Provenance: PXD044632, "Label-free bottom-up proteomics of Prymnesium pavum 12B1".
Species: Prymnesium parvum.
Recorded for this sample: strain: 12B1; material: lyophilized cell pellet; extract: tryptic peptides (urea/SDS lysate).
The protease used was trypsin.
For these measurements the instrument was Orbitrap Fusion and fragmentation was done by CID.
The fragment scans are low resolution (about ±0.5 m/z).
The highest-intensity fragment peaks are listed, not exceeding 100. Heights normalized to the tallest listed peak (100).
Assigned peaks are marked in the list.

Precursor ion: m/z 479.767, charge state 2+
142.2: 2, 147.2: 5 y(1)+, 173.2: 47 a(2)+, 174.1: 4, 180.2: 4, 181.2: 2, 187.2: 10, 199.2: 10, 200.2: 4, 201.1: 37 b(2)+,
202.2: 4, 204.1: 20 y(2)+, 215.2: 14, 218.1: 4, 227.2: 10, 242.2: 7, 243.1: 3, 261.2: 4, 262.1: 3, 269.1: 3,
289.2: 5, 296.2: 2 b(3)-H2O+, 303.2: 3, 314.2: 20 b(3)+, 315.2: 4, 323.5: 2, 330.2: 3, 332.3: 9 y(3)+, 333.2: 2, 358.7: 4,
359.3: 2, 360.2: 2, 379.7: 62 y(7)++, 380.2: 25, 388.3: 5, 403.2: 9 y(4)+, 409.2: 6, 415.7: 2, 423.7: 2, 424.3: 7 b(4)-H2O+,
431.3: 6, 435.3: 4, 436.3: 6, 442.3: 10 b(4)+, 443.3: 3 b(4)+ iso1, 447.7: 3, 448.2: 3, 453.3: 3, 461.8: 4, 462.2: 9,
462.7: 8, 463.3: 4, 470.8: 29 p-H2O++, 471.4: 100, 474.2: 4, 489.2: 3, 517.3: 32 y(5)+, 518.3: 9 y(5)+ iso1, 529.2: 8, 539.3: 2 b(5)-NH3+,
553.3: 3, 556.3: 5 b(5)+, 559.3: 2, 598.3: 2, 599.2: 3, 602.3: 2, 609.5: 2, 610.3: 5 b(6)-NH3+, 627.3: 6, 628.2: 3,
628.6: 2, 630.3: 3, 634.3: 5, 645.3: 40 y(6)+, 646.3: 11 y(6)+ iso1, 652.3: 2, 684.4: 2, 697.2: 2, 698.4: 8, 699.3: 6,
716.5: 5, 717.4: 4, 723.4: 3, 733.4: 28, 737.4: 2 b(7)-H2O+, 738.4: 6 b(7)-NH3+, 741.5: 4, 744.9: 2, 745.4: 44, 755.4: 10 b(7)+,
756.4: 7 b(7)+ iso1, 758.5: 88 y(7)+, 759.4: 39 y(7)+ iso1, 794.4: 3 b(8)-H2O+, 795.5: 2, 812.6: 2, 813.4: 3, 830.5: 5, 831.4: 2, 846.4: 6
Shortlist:
#1 SILQNAQGK, 0.99
Calculated monoisotopic mass: 957.5243 Da | Explained intensity: 52% | Backbone bonds with an ion: 7 of 8 | Protein's organism: Prymnesium parvum